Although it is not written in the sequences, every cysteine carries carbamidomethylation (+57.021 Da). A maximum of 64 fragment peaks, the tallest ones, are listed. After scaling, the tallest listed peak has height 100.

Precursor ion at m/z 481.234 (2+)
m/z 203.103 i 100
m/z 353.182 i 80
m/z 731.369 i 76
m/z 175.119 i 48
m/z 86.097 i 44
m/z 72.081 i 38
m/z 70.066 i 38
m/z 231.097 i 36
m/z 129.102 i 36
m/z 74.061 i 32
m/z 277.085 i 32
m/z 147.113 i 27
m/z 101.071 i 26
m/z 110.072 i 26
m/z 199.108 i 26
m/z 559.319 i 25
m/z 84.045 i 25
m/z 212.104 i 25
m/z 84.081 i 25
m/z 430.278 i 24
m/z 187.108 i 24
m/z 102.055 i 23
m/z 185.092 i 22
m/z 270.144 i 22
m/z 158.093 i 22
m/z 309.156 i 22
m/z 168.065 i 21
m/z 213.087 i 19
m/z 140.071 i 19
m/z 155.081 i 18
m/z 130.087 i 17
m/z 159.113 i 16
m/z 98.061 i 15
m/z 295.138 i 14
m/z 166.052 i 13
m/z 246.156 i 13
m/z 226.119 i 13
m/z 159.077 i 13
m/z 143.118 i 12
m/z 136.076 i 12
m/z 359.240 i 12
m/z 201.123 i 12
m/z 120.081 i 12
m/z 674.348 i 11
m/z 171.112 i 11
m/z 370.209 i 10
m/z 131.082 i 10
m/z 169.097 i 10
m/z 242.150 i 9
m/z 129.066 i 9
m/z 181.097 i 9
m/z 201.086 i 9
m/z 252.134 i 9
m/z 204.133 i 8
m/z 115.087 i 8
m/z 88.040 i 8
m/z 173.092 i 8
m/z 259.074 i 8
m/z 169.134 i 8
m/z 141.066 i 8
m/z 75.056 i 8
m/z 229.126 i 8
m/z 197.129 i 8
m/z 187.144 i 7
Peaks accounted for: 74.061 a1+, 84.045 E-H2O immonium, 86.097 L/I immonium, 88.040 D immonium, 102.055 E immonium, 158.093 y1-NH3+, 175.119 y1+, 203.103 a2+, 213.087 b2-H2O+, 231.097 b2+, 246.156 y2+, 359.240 y3+, 430.278 y4+, 559.319 y5+, 674.348 y6+, 731.369 y7+
First choice: TEGDEALAR [high]
Formula: C38H64N12O17 | Monoisotopic mass: 960.4512 Da | Matched intensity: 38% | Bonds covered: 7 of 8 | Source protein: Arsenite inducible RNA associated protein (Aip-1) (aip-1, Q6R023) | Residues: 195-203 | Order not fixed by the main ion series: T1-E2

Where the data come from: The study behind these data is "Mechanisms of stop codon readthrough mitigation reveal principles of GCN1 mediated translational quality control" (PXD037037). The study's record names Caenorhabditis elegans and Homo sapiens. The enzyme used for digestion was trypsin. Tandem mass spectra were obtained on Q Exactive HF by means of HCD fragmentation.